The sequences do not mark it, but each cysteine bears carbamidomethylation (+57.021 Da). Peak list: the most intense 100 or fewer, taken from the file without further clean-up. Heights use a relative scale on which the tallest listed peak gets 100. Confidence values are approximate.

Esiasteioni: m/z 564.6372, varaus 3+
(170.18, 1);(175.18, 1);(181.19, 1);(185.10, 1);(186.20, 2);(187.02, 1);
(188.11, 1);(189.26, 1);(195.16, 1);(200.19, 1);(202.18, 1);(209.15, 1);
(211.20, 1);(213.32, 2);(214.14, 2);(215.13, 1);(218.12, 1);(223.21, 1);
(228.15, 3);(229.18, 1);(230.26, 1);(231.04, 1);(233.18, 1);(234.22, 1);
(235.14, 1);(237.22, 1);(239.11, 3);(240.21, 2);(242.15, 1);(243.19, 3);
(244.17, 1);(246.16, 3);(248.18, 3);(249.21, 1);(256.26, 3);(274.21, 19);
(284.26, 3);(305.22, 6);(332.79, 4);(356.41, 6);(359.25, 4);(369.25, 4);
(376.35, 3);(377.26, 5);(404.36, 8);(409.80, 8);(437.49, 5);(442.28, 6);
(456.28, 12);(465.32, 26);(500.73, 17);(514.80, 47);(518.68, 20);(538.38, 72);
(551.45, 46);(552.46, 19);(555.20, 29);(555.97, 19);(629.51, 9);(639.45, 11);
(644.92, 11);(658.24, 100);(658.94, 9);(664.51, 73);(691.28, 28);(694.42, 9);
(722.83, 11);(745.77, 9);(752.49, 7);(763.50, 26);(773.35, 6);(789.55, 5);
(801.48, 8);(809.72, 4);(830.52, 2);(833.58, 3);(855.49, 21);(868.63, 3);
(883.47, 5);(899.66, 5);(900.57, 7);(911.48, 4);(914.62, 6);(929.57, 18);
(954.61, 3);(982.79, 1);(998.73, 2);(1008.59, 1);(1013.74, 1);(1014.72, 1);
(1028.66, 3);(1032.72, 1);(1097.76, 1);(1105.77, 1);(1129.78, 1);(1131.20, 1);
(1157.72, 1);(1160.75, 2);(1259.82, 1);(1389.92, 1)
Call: KQVSEDGGQVLFVGTK, probability 0.99
Precursor mass error: +0.5 ppm; Intensity explained: 40%; Backbone bonds with an ion: 8 of 15; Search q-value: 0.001; Protein: Small ribosomal subunit protein uS2 (rpsB, A6QGF6); Protein's organism: Staphylococcus aureus; Precursor neutral mass: 1690.890 Da; Order taken from the database: K1-V3, S4-G8, T15-K16
Interpreted peaks: 248.18 (y2) | 305.22 (y3) | 332.79 (y6^2) | 356.41 (b3) | 404.36 (y4) | 437.49 (y8-H2O^2) | 456.28 (b9-H2O^2) | 465.32 (b9^2) | 514.80 (b10^2) | 551.45 (y5) | 552.46 (y5+i) | 644.92 (b12^2) | 664.51 (y6) | 694.42 (b13^2) | 722.83 (b14^2) | 763.50 (y7) | 801.48 (b8) | 911.48 (b9-H2O) | 929.57 (b9) | 1028.66 (b10)

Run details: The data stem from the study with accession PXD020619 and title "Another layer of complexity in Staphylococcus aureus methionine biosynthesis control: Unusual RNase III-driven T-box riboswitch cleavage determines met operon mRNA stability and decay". Biological source: Staphylococcus aureus subsp. aureus str. Newman. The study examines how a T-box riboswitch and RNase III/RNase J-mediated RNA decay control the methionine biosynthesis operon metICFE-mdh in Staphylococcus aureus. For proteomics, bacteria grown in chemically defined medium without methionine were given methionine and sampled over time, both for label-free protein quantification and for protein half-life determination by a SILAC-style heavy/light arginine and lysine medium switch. The sample: strain: Newman; material: cells; medium: chemically defined medium without methionine; treatment: methionine addition after methionine deprivation; dose: 10 mM methionine. Digestion enzyme: trypsin. MS2 resolution: low (0.5 m/z tolerance).